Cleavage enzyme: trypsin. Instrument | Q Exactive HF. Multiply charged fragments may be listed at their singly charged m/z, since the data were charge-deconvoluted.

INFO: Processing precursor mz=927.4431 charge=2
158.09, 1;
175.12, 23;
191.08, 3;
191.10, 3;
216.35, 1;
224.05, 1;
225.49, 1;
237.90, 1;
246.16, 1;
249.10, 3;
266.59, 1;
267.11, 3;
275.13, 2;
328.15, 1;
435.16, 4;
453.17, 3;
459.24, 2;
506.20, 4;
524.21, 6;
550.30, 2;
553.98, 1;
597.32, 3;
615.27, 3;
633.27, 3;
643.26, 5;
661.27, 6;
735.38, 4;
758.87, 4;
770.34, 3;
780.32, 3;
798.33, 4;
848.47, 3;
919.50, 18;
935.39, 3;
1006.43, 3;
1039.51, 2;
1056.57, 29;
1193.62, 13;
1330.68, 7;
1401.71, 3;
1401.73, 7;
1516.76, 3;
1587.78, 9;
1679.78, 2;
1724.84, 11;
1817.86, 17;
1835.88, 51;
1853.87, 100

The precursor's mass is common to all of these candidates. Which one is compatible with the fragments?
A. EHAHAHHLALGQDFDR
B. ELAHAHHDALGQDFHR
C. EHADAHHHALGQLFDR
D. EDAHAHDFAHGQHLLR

The answer is C. Matches (b and y ions) = 7 for A, 4 for B, 22 for C and 10 for D.

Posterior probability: 99%
Labelled peaks:
175.12	y1
550.30	y4
735.38	y6
848.47	y7
919.50	y8
1056.57	y9
1193.62	y10
597.32	y10++
1330.68	y11
1401.71	y12
1516.76	y13
758.87	y13++
1587.78	y14
1724.84	y15
267.11	b2
453.17	b4
524.21	b5
661.27	b6
798.33	b7
935.39	b8
1006.43	b9
1679.78	b15
158.09	y1-NH3
249.10	b2-H2O
435.16	b4-H2O
506.20	b5-H2O
643.26	b6-H2O
780.32	b7-H2O
770.34	a7
1853.87	parent
275.13	int. HH